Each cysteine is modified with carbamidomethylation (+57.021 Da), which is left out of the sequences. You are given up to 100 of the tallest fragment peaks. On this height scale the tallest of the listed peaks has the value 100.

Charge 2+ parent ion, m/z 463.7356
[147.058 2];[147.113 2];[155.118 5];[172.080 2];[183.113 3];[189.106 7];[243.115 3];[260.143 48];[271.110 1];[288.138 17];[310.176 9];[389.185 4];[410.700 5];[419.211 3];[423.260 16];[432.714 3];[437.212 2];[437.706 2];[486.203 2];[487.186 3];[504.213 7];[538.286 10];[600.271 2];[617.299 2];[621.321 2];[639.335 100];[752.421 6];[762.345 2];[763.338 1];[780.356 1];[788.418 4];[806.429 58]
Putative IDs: {"QM(ox)LDLYK": "weak, 60%"}
Measured neutral mass: 925.457 Da
Labelled peaks: y1 (147.113); y2 (310.176); y3 (423.260); y4 (538.286); b3 (389.185); b4 (504.213); b5 (617.299); b6 (780.356); b4-H2O (486.203); b4-NH3 (487.186); b5-NH3 (600.271); b6-H2O (762.345); b6-NH3 (763.338)

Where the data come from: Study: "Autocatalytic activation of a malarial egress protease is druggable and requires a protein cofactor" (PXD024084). Species sampled: Plasmodium falciparum 3D7. Sample details: material: schizonts (in human erythrocytes); extract: anti-HA immunoprecipitate, SDS-PAGE gel band; fraction: gel band A. Proteins were digested with trypsin. The peptide ions were fragmented by CID; the mass spectrometer was Orbitrap Fusion Lumos.